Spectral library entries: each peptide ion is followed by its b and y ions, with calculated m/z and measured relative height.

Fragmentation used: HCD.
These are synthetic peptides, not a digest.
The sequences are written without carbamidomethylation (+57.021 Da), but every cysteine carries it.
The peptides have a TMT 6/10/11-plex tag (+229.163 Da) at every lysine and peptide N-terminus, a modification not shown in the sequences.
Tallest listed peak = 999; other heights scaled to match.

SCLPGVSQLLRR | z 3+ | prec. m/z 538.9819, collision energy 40
166.1137 10 y2^2
175.1190 739 y1
222.6557 20 y3^2
279.1977 40 y4^2
317.2022 130 b1
331.2201 30 y2
343.2270 30 y5^2
386.7430 120 y6^2
436.2773 40 y7^2
444.3041 70 y3
464.7880 10 y8^2
477.2329 999 b2
513.3143 310 y9^2
557.3882 70 y4
569.8564 50 y10^2
590.3170 929 b3
649.8717 70 y11^2
685.4468 50 y5
687.3697 40 b4
720.9133 170 b11^2
744.3912 809 b5
772.4788 180 y6
843.4596 130 b6
871.5472 20 y7
928.5687 50 y8
930.4916 60 b7
1025.6215 190 y9
1058.5502 50 b8
1171.6343 20 b9
1284.7184 30 b10

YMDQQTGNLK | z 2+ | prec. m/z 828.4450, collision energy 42
376.2757 599 y1
393.2336 749 b1
489.3598 220 y2
524.2740 240 b2
603.4027 100 y3
639.3010 999 b3
660.4242 220 y4
761.4719 200 y5
767.3596 210 b4
889.5305 50 y6
895.4181 160 b5
996.4658 60 b6
1017.5891 50 y7
1053.4873 40 b7
1132.6160 30 y8
1167.5302 90 b8
1263.6565 40 y9
1280.6143 20 b9

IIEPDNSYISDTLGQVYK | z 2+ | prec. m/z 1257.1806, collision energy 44
343.2543 999 b1
376.2757 360 y1
456.3383 529 b2
539.3391 320 y2
585.3809 529 b3
638.4075 130 y3
682.4337 10 b4
766.4661 40 y4
797.4606 180 b5
823.4875 130 y5
911.5035 80 b6
936.5716 50 y6
998.5356 100 b7
1037.6193 60 y7
1161.5989 60 b8
1239.6782 30 y9
1274.6830 20 b9
1476.7419 20 b11

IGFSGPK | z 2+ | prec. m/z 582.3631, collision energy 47
343.2543 969 b1
376.2757 529 y1
400.2757 999 b2
473.3285 919 y2
530.3500 729 y3
547.3442 500 b3
617.3820 569 y4
634.3762 380 b4
691.3976 220 b5
764.4504 100 y5
788.4504 20 b6
821.4719 460 y6

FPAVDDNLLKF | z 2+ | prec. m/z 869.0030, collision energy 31
166.0863 42 y1
377.2386 935 b1
474.2914 64 b2
523.3442 234 y2
545.3285 106 b3
636.4282 106 y3
644.3969 106 b4
680.8873 149 y10^2
759.4238 106 b5
786.4635 617 b10^2
863.5552 255 y5
874.4508 234 b6
978.5822 234 y6
1093.6091 170 y7
1101.5778 106 b8
1192.6775 85 y8
1214.6619 85 b9
1263.7146 85 y9
1360.7673 999 y10

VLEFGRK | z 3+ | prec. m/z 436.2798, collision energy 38
266.6920 20 y2^2
295.2028 60 y3^2
329.2386 539 b1
368.7370 999 y4^2
376.2757 599 y1
433.2583 60 y5^2
442.3227 589 b2
466.2818 90 b6^2
489.8003 300 y6^2
571.3653 789 b3
718.4337 50 b4
736.4667 20 y4
775.4551 60 b5
865.5093 20 y5
978.5934 40 y6

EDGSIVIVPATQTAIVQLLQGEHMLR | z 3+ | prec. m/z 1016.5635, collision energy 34
175.1190 30 y1
288.2030 20 y2
474.2397 30 b2
556.3024 120 y4
618.2932 80 b4
731.3773 250 b5
742.3665 150 y6
830.4457 519 b6
870.4250 150 y7
943.5298 529 b7
983.5091 230 y8
1042.5981 999 b8
1096.5931 150 y9
1210.6881 40 b10
1224.6517 230 y10
1311.7357 30 b11
1323.7202 270 y11
1436.8042 120 y12
1507.8413 90 y13
1608.8890 70 y14

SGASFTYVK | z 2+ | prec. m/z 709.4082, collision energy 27
317.2022 270 b1
374.2237 150 b2
376.2757 999 y1
445.2608 350 b3
475.3441 320 y2
532.2928 430 b4
638.4075 410 y3
679.3613 380 b5
739.4551 569 y4
780.4089 310 b6
886.5236 210 y5
943.4723 370 b7
973.5556 470 y6
1042.5406 529 b8
1044.5928 170 y7
1101.6141 240 y8

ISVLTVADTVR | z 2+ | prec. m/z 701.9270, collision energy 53
175.1190 999 y1
274.1874 150 y2
343.2543 440 b1
375.2350 460 y3
430.2863 639 b2
490.2620 30 y4
529.3547 410 b3
561.2991 20 y5
642.4388 210 b4
660.3675 10 y6
743.4865 100 b5

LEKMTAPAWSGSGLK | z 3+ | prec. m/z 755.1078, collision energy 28
343.2543 50 b1
376.2757 250 y1
415.2810 50 b3^2
472.2969 50 b2
480.8013 100 b4^2
482.2767 40 y7^2
489.3598 70 y2
531.3251 300 b5^2
546.3813 170 y3
566.3217 290 y9^2
566.8436 999 b6^2
601.8402 50 y10^2
615.3701 100 b7^2
633.4133 130 y4
650.8886 639 b8^2
690.4348 370 y5
743.9282 470 b9^2
777.4668 529 y6
787.4443 330 b10^2
815.9550 120 b11^2
859.4710 130 b12^2
887.9818 90 b13^2
896.5132 40 y13^2
944.5238 60 b14^2
961.0345 50 y14^2
963.5461 170 y7
1034.5833 50 y8
1061.6429 40 b5
1131.6360 270 y9
1132.6801 220 b6
1202.6731 30 y10

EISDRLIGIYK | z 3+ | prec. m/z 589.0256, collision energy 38
359.2128 375 b1
376.2757 500 y1
415.7321 624 b5^2
472.2969 250 b2
539.3391 999 y2
546.3605 999 y7^2
557.3269 125 b8^2
559.3289 125 b3
613.8690 125 b9^2
647.3900 125 y9^2
652.4232 125 y3
674.3558 500 b4
703.9321 375 y10^2
709.4446 999 y4
822.5287 250 y5
935.6127 125 y6

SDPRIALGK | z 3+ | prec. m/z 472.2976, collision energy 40
317.2022 140 b1
376.2757 50 y1
432.2292 999 b2
433.2972 150 y2
443.8054 30 y6^2
492.3318 779 y7^2
546.3813 100 y3
617.4184 140 y4
730.5024 120 y5